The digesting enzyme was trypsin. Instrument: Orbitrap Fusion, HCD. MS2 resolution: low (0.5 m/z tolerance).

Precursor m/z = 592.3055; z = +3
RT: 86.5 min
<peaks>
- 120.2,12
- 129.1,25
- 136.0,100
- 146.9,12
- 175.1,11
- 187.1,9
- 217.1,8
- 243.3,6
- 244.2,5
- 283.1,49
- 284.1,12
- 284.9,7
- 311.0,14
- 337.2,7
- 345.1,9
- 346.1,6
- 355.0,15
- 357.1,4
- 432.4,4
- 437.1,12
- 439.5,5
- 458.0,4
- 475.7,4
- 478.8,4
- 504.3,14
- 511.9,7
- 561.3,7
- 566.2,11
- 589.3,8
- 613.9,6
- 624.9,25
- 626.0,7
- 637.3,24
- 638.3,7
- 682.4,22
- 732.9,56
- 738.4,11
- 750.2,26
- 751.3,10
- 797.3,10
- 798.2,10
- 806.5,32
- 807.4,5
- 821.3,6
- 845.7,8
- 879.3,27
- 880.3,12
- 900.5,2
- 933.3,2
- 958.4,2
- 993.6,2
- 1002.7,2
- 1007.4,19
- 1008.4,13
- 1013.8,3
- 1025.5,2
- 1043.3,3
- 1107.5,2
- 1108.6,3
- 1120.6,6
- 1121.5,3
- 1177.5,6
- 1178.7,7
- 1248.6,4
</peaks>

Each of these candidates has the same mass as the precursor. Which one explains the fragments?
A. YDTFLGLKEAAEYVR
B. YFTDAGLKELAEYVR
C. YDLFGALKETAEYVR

B. Count the b and y ions that match: 10 for A, 20 for B and 9 for C.

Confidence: 0.99
Peaks accounted for: imm(F) (120.2), imm(Y) (136.0), y1 (175.1), a2 (283.1), b2 (311.0), y3 (437.1), y8++ or b9-H2O++ (504.3), y4 (566.2), y10++ (589.3), y11++ (624.9), y5 (637.3), y5 isotope (638.3), y12++ (682.4), y13++ (732.9), y6 or b7-H2O (750.2), y14-H2O++ (797.3), y14++ (806.5), y7 (879.3), y7 isotope (880.3), y8 (1007.4), y8 isotope (1008.4), b9 (1025.5), y9 (1120.6), y10 (1177.5), y11 (1248.6)